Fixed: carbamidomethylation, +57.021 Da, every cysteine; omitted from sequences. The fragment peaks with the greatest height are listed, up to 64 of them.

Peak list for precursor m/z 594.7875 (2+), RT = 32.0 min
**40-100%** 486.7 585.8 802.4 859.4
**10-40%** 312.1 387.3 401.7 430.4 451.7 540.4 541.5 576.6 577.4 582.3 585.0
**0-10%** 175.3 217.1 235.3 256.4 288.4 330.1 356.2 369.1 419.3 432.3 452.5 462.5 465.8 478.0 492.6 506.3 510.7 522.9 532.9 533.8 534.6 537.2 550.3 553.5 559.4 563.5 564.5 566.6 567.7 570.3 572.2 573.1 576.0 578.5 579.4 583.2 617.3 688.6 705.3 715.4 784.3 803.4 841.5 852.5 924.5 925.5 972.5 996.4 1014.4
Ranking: {"DTLGPNGDMIR": "99%"}
Mods: none | Monoisotopic mass: 1187.5605 Da | Mass error: -0.0 ppm | Share of listed intensity explained: 61% | Bond coverage: 7 of 10 | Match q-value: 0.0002 | Observed mass: 1187.560 Da
Ions assigned: 175.3 -> y1, 419.3 -> y3, 705.3 -> y6, 802.4 -> y7, 401.7 -> y7²⁺, 859.4 -> y8, 430.4 -> y8²⁺, 972.5 -> y9, 486.7 -> y9²⁺, 537.2 -> y10²⁺, 217.1 -> b2, 330.1 -> b3, 387.3 -> b4, 1014.4 -> b10, 784.3 -> y7-H2O, 312.1 -> b3-H2O, 369.1 -> b4-H2O, 996.4 -> b10-H2O, 570.3 -> a6, 585.8 -> precursor-H2O²⁺, 803.4 -> y7 13C

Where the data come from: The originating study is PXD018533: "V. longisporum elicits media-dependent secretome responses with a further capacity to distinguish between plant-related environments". Source species: Verticillium longisporum. Sample conditions: strain: Vl43; material: culture supernatant (exoproteome); medium: simulated xylem medium; time: 4 days in test medium after 4 days pre-culture. The digesting enzyme was trypsin. The instrument was LTQ Orbitrap Velos, and the fragmentation method was CID. Expect fragment mass errors of up to 0.5 m/z.